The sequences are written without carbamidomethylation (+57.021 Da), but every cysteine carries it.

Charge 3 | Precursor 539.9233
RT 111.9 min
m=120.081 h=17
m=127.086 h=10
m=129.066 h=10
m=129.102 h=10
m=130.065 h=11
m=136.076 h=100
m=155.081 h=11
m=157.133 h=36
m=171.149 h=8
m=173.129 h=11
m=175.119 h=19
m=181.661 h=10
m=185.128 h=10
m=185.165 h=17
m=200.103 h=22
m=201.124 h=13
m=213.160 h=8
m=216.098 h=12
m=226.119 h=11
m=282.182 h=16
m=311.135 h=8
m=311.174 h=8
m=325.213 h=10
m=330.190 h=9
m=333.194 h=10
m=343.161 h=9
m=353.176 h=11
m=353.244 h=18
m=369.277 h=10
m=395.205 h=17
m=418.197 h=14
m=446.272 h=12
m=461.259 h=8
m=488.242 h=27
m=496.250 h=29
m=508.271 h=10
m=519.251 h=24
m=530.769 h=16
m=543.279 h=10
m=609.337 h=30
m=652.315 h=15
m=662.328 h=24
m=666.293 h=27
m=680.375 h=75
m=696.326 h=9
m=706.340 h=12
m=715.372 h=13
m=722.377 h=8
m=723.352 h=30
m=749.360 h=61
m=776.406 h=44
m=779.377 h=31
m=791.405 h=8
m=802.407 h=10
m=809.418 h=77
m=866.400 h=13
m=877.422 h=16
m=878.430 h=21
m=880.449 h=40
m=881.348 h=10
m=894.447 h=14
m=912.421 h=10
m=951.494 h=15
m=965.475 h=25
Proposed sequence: ISQVDYYSSNAGWK
Reliability: 99%
Theoretical neutral mass: 1616.7471 Da
Precursor error: +0.6 ppm
Explained intensity: 22%
Bonds covered: 6 of 13
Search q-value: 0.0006
Protein: Cyclopropane mycolic acid synthase 2 (cmaA2, P9WPB5)
Taxon: Mycobacterium tuberculosis
Residues the ladder does not order: I1-S2, Q3-D5, S9-G12, W13-K14
Assignments: y1-H2O (129.102) | immonium Y (136.076) | a2 (173.129) | b2 (201.124) | b3-H2O (311.174) | y2 (333.194) | internal QVD (343.161) | b5 (543.279) | y6 (662.328) | b6 (706.340) | y7 (749.360) | y8 (912.421)
Likely also present: GAAAEALTGYR, 2+, precursor 540.28. Ions: b2 (129.066) | y1 (175.119) | b3 (200.103) | y3 (395.205) | y4 (496.250) | y5 (609.337) | y6 (680.375) | y7 (809.418) | y8 (880.449) | y9 (951.494)

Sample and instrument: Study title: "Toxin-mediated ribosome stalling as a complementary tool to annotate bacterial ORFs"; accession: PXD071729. The sample was obtained from Mycobacterium tuberculosis H37Rv. Digestion of the proteins employed trypsin. Data acquired on Orbitrap Eclipse.